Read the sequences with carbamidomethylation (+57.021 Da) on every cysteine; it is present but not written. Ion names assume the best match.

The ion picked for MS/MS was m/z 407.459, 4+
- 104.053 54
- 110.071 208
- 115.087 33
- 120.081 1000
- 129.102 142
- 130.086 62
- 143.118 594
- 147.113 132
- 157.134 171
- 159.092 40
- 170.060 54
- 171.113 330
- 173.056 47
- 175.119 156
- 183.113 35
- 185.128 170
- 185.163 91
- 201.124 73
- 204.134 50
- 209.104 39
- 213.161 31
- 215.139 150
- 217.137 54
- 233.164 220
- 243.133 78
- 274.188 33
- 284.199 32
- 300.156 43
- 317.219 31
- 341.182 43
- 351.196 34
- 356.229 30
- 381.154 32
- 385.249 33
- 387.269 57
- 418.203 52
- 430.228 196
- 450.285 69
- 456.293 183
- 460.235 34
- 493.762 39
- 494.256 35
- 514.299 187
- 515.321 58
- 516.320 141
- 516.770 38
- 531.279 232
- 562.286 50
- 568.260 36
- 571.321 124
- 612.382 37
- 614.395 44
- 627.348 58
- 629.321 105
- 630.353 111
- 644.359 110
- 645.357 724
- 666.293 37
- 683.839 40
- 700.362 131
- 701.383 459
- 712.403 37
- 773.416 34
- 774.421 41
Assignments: 147.113 (y1 +K); 450.285 (y3 +FR); 701.383 (y5 +NH); 351.196 (y5²⁺); 493.762 (y8²⁺ +AVD); 562.286 (y9²⁺ +H); 683.839 (y12²⁺ +DGA); 129.102 (y1-H2O); 130.086 (y1-NH3); 233.164 (a2); 381.154 (internal DGAH); 110.071 (immonium H); 120.081 (immonium F)
Putative peptide: FLDGAHAVDNHFRK (prob. 90%)
Mods: none | Molecular formula: C73H107N23O20 | Intensity explained: 32% | Cleavages seen: 6 of 13 | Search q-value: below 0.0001 | Measured neutral mass: 1625.807 Da
Likely interfering peptide: LGITPEGK (2+, m/z 407.74): 171.113 (b2); 204.134 (y2); 284.199 (b3); 430.228 (y4); 531.279 (y5); 644.359 (y6)

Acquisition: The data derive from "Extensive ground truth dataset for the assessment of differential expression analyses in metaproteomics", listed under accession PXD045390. Protein cleavage by trypsin. Fragmentation was carried out by HCD, with Orbitrap Exploris 480 as the instrument.